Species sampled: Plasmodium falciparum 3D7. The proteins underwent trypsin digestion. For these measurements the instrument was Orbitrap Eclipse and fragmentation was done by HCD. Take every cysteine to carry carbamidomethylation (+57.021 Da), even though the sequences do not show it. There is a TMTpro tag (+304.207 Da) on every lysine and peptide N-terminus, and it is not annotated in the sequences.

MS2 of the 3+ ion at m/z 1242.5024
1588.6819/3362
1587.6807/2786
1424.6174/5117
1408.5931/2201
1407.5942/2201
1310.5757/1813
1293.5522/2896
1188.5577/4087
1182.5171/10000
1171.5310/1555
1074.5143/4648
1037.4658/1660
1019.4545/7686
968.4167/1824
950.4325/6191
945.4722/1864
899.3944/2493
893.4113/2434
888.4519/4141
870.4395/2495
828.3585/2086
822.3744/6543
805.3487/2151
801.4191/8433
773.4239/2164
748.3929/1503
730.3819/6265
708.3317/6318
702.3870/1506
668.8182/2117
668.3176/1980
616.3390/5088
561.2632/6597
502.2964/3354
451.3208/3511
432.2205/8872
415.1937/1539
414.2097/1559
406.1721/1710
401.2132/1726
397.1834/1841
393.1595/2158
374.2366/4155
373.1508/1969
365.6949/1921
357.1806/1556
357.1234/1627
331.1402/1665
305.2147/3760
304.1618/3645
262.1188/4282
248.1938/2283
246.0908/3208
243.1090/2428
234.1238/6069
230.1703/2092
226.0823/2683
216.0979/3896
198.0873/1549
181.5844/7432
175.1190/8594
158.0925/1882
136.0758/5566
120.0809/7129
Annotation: 175.1190 is y1 +R, 304.1618 is y2 +E, 432.2205 is y3 +Q, 561.2632 is y4 +E, 708.3317 is y5 +F, 822.3744 is y6 +N, 893.4113 is y7 +A, 950.4325 is y8 +G, 828.3585 is b4, 899.3944 is b5 +A, 158.0925 is y1-NH3, 414.2097 is y3-H2O, 415.1937 is y3-NH3, 805.3487 is y6-NH3, 1019.4545 is y9-H3PO4, 1182.5171 is y10-H3PO4, 1310.5757 is y11-H3PO4, 1424.6174 is y12-H3PO4, 1587.6807 is y13-H3PO4, 502.2964 is b2-H3PO4, 616.3390 is b3-H3PO4, 730.3819 is b4-H3PO4, 801.4191 is b5-H3PO4, 888.4519 is b6-H3PO4, 968.4167 is b6-H2O, 945.4722 is b7-H3PO4, 1074.5143 is b8-H3PO4, 1188.5577 is b9-H3PO4, 198.0873 is int. SQ-H2O, 216.0979 is int. SQ, 234.1238 is int. NF-CO, 243.1090 is int. QN, 246.0908 is int. MN, 262.1188 is int. NF, 393.1595 is int. MNF, 406.1721 is int. YNQ, 120.0809 is F immonium, 136.0758 is Y immonium, 305.2147 is whole tag, 1588.6819 is y13-H3PO4 iso1
Likeliest peptide: S[Phospho]QNNASGENFSQMNFYNQYS[Phospho]GANFEQER (0.99)
Modifications: phosphorylation on S1 and phosphorylation on S20
Matched intensity: 75%
Species: Plasmodium falciparum
Neutral mass: 3724.485 Da
Stretches of unproven order: S1-N4, S6-S20